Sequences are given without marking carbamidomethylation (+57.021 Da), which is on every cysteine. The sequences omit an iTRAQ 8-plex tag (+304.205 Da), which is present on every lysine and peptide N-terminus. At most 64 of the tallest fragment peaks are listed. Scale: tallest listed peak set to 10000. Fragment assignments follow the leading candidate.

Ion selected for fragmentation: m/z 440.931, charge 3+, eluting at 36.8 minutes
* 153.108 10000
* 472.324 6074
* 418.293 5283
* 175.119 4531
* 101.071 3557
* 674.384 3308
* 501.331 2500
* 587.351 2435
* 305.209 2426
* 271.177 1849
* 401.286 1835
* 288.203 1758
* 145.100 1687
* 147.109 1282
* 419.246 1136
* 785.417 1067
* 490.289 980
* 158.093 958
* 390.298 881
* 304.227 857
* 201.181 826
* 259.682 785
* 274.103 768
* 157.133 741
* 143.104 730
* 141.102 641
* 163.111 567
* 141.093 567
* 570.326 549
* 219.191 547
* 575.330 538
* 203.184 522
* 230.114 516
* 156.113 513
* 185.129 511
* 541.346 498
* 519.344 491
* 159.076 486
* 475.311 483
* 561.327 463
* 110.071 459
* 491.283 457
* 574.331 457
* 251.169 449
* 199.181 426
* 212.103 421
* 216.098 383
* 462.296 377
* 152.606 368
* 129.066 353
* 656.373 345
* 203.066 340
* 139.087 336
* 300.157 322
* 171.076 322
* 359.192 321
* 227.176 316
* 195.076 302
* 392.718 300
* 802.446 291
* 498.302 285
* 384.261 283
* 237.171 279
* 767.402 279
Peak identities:
m/z 175.12: y1
m/z 288.20: y2
m/z 401.29: y3
m/z 472.32: y4
m/z 587.35: y5
m/z 674.38: y6
m/z 802.45: y7
m/z 418.29: b1
m/z 519.34: b2
m/z 158.09: y1-NH3
m/z 271.18: y2-NH3
m/z 384.26: y3-NH3
m/z 570.33: y5-NH3
m/z 656.37: y6-H2O
m/z 785.42: y7-NH3
m/z 392.72: y7-H2O²⁺
m/z 501.33: b2-H2O
m/z 390.30: a1
m/z 157.13: internal AI-CO
m/z 185.13: internal AI
m/z 199.18: internal IL-CO
m/z 203.07: internal SN[Deamidated]
m/z 212.10: internal TQ-H2O
m/z 216.10: internal QS
m/z 227.18: internal IL
m/z 230.11: internal TQ
m/z 274.10: internal SN[Deamidated]A
m/z 300.16: internal N[Deamidated]AI
m/z 101.07: immonium Q
Potential peptides:
1) LTQSN[Deamidated]AILR (99%)
Modified residues: deamidation on N5
Backbone bonds with an ion: 8 of 8
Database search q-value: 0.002

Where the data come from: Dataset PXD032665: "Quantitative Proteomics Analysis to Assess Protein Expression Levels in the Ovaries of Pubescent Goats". Source organism: Capra hircus. Sample details: strain: Anhui white goat; material: ovary; itraq mix: prepubertal and pubertal ovaries. The proteins had been digested by trypsin. Data were collected on Q Exactive HF.